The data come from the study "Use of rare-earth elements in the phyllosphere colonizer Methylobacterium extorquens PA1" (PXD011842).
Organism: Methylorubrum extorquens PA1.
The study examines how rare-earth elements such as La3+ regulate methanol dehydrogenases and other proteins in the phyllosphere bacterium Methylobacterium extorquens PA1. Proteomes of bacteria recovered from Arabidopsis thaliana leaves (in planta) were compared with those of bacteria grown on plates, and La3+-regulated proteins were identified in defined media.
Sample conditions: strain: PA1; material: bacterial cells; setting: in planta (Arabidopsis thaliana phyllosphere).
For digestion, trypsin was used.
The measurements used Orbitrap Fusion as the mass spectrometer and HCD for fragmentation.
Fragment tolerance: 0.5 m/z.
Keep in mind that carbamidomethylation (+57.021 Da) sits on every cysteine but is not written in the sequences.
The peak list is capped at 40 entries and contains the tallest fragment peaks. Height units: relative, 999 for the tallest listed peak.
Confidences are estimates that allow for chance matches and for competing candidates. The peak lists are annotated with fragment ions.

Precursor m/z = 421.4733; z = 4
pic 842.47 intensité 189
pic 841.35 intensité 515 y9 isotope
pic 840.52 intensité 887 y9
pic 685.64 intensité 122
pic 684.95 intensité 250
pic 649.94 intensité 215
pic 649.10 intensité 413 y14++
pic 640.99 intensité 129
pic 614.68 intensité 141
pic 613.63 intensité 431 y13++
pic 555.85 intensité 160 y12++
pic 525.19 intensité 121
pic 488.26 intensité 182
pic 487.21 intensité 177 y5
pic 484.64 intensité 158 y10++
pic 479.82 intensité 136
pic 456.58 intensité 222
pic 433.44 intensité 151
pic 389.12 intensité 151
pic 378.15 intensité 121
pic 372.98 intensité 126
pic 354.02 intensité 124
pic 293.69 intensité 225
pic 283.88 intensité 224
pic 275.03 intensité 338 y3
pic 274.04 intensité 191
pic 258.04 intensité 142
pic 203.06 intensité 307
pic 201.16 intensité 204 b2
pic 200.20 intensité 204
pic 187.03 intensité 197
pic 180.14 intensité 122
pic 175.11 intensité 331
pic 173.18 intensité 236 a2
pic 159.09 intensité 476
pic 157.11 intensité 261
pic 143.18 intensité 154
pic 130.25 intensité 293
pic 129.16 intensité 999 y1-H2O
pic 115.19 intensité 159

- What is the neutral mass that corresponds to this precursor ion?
  The expression (m/z − 1.00728) × 4 evaluates to 1681.864 Da.

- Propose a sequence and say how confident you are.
  LSDAADAAKPGAKPDAGK
Chance of being right: 99%

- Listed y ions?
  y3, y5, y9, y10, y12, y13 and y14.